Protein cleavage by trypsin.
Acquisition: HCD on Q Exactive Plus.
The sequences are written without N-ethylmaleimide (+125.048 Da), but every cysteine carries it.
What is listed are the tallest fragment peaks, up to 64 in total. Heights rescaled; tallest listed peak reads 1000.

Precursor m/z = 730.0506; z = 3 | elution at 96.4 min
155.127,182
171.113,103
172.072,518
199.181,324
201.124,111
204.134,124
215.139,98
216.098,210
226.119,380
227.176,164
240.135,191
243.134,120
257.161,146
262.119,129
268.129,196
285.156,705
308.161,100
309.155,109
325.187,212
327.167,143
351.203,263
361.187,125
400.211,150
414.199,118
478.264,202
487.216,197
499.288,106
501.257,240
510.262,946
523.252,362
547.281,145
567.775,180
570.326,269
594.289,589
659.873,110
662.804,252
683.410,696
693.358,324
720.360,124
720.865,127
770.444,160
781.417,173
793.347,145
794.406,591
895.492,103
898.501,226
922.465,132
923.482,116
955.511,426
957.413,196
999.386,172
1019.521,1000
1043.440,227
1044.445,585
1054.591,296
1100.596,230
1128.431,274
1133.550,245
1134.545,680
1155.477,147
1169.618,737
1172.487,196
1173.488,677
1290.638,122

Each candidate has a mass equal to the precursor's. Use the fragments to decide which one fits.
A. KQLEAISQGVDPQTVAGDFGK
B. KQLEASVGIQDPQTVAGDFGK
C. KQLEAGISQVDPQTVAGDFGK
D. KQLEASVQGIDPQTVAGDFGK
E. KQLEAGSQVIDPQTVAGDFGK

Choose A, KQLEAISQGVDPQTVAGDFGK.

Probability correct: 99%
Peaks accounted for: 204.134 = y2 +GK | 351.203 = y3 +F | 523.252 = y5 +GD | 594.289 = y6 +A | 693.358 = y7 +V | 794.406 = y8 +T | 922.465 = y9 +Q | 1019.521 = y10 +P | 510.262 = y10++ | 1134.545 = y11 +D | 567.775 = y11++ | 1290.638 = y13 +GV | 257.161 = b2 +KQ | 499.288 = b4 +LE | 570.326 = b5 +A | 683.410 = b6 +I | 770.444 = b7 +S | 898.501 = b8 +Q | 478.264 = b9++ +G | 1054.591 = b10 +V | 1169.618 = b11 +D | 501.257 = y10-H2O++ | 240.135 = b2-NH3 | 171.113 = int VA | 201.124 = int IS | 215.139 = int LE-CO | 216.098 = int SQ | 226.119 = int PQ | 243.134 = int LE | 285.156 = int QGV | 309.155 = int PQT-H2O | 327.167 = int PQT